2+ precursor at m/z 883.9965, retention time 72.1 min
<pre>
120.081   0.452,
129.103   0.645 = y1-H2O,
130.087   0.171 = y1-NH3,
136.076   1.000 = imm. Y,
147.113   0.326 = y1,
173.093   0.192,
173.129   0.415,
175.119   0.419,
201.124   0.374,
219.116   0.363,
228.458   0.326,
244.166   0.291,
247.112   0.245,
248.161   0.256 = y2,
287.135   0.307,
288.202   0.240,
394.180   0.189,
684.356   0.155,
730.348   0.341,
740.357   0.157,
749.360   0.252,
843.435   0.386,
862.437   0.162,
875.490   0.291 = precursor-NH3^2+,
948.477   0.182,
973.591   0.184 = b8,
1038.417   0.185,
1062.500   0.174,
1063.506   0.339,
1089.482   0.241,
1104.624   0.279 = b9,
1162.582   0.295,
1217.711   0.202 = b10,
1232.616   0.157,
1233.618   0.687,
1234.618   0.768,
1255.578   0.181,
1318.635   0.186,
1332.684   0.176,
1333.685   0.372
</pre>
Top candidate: RYQVLLSLMLSSQTK
Assignment confidence: 0.90
PTMs: none
Precursor mass error: +1.4 ppm
Explained intensity: 27%
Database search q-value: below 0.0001
Source protein: Endonuclease III-like protein 1 (NTHL1, P78549)
Location: 121-135
Species: Homo sapiens
Precursor neutral mass: 1765.978 Da
Order taken from the database: R1-L8, S11-Q13

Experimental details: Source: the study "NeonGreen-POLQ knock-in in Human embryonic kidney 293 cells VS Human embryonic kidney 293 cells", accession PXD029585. Taxon: Homo sapiens. The sample: strain: HEK-293T; material: nuclear extract; extract: mNeonGreen-Trap immunoprecipitation. The protein sample was treated with trypsin for digestion. Mass spectrometer Orbitrap Exploris 480, fragmentation HCD.